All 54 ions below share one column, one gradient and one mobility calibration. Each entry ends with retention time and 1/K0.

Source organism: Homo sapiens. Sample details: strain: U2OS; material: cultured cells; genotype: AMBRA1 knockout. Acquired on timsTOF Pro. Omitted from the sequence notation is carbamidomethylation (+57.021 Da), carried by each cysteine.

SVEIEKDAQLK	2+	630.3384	14.5	0.955
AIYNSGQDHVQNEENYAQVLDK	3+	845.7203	17.7	0.949
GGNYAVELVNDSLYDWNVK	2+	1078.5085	31.3	1.216
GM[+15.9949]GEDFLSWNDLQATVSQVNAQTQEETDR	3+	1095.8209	31.9	1.092
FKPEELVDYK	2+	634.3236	30.0	0.932
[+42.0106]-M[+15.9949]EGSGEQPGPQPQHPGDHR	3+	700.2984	5.9	0.863
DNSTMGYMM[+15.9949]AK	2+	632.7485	10.5	0.930
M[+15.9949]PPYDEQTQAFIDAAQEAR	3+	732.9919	23.1	0.979
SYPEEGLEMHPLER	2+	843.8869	17.5	1.101
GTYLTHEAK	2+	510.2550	0.2	0.868
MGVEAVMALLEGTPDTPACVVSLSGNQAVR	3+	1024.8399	38.2	1.089
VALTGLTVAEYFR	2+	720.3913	28.8	1.047
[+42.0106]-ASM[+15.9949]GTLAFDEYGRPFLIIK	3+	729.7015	32.2	0.982
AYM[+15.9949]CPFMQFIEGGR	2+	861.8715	29.3	1.078
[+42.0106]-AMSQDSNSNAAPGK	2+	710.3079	5.7	0.973
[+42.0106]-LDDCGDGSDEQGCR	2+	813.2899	9.2	1.052
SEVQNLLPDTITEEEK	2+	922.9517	22.2	1.129
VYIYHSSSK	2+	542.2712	4.3	0.879
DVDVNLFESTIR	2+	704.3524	25.4	0.973
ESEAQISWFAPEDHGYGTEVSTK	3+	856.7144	22.2	0.992
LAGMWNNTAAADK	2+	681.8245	15.6	0.970
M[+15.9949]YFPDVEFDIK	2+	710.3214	25.9	0.988
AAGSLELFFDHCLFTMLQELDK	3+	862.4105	44.1	0.969
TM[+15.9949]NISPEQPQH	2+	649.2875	6.5	0.929
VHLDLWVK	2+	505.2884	19.9	0.892
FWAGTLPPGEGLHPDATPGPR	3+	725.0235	25.5	0.967
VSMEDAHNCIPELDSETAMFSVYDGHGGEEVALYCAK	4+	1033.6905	28.3	1.182
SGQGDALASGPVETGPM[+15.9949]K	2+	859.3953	11.3	1.075
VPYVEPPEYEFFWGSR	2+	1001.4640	30.8	1.177
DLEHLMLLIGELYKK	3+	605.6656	38.8	0.893
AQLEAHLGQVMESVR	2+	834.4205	20.1	1.112
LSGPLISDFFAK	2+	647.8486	28.9	0.958
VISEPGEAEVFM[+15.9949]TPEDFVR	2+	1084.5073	25.7	1.216
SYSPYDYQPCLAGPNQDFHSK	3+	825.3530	19.2	0.931
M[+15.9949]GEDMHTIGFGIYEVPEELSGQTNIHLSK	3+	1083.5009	28.6	1.130
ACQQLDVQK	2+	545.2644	5.0	0.876
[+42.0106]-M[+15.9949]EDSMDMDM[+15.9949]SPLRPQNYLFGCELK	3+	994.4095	29.3	1.056
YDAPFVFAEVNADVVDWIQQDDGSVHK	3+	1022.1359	38.3	1.042
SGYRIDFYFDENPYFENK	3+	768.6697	27.1	0.914
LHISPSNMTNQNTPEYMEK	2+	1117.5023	16.6	1.213
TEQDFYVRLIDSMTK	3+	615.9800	30.8	0.878
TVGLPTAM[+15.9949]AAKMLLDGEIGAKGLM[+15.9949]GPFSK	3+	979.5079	37.0	1.026
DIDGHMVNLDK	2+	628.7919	13.3	0.945
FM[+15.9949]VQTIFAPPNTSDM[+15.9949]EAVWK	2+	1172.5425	28.5	1.256
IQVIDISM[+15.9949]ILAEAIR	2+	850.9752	40.1	1.091
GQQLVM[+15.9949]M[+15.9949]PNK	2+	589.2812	6.3	0.896
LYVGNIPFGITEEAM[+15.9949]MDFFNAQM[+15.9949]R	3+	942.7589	37.0	1.116
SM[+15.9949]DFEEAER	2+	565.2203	6.5	0.873
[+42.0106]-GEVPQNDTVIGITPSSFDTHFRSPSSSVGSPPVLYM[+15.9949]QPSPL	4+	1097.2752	30.5	1.222
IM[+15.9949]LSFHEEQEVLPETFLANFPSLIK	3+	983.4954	38.5	1.056
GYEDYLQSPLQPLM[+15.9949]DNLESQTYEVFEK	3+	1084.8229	34.9	1.085
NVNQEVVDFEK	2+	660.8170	15.5	0.939
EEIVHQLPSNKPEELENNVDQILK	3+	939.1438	22.8	1.029
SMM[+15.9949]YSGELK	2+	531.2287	6.2	0.864